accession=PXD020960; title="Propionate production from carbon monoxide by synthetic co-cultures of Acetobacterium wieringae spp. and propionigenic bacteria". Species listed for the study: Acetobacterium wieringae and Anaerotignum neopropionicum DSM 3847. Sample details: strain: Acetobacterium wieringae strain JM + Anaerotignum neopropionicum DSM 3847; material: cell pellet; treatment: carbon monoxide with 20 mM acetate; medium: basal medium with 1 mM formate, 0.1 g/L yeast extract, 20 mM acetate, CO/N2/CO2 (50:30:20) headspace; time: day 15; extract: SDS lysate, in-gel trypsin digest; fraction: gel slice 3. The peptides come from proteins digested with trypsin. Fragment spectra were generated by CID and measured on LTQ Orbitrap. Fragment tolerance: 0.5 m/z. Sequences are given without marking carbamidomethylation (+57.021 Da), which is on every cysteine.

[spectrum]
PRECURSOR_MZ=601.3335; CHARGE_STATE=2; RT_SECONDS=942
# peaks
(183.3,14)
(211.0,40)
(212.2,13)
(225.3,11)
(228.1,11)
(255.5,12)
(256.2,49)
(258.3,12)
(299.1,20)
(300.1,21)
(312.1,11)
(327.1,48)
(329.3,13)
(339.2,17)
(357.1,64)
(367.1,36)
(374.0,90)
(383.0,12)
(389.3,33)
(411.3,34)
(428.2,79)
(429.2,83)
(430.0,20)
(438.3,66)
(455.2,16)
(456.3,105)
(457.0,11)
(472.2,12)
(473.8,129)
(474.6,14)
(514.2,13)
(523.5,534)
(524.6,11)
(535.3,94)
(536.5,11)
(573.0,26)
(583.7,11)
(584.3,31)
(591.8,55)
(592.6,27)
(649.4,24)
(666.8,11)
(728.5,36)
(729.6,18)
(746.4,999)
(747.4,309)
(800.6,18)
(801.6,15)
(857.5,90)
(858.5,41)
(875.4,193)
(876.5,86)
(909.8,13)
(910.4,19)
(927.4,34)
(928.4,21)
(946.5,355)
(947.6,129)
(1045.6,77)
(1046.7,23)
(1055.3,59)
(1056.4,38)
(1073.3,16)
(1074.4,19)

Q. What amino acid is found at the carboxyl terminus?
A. Lysine (K).

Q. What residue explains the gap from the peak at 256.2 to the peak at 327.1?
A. The separation is 70.9, consistent with alanine (A) at residue mass 71.0.

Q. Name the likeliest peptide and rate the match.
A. GVVAEPNPYKK
Match probability: 99%

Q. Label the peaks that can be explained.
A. 256.2 = b(3) | 299.1 = a(4) | 327.1 = b(4) | 374.0 = y(6)++ | 428.2 = a(5) | 429.2 = y(7)-H2O++ | 456.3 = b(5) | 473.8 = y(8)++ | 523.5 = y(9)++ | 535.3 = y(4) | 536.5 = y(4) M+1 | 573.0 = y(10)++ | 728.5 = y(6)-H2O | 729.6 = y(6)-H2O M+1 | 746.4 = y(6) | 747.4 = y(6) M+1 | 857.5 = y(7)-H2O | 875.4 = y(7) | 876.5 = y(7) M+1 | 927.4 = b(9) | 946.5 = y(8) | 947.6 = y(8) M+1 | 1045.6 = y(9) | 1046.7 = y(9) M+1

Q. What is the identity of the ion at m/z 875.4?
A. Peak m/z 875.4 -> y(7): the last 7 residues (EPNPYKK), charge 1+.

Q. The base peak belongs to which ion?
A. You are looking at y(6) at m/z 746.4, which corresponds to the last 6 residues (PNPYKK), charge 1+.

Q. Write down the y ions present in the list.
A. y4, y6, y7, y8, y9 and y10.